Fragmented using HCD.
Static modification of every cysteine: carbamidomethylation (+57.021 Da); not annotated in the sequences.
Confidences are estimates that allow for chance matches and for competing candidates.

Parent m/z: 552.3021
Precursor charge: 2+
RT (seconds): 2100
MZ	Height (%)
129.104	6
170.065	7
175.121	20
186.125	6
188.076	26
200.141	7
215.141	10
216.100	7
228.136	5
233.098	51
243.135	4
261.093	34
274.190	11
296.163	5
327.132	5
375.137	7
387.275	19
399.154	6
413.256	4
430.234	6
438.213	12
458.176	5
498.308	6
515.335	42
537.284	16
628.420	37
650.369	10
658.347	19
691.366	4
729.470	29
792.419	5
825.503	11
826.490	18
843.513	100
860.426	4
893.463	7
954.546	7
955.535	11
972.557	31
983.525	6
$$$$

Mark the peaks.
843.513 y7
233.098 a2
515.335 y4
628.420 y5
261.093 b2
972.557 y8
729.470 y6
175.121 y1
387.275 y3
826.490 y7-NH3
955.535 y8-NH3
825.503 y7-H2O
274.190 y2
215.141 internal TL
954.546 y8-H2O
216.100 internal NT
375.137 b3
498.308 y4-NH3
458.176 b4-H2O
413.256 y7-H2O 2+

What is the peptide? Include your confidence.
{"MENTLQLVR": "99%"}

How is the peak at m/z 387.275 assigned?
Identity of m/z 387.275: y3 - the last 3 residues (LVR), charge 1+.

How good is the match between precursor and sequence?
Since the calculated m/z is 552.2975, the error works out to +8.3 ppm.

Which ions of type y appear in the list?
y1, y2, y3, y4, y5, y6, y7 and y8.

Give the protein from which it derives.
ATP-dependent (S)-NAD(P)H-hydrate dehydratase (NAXD, Q8IW45), residues 50 to 58.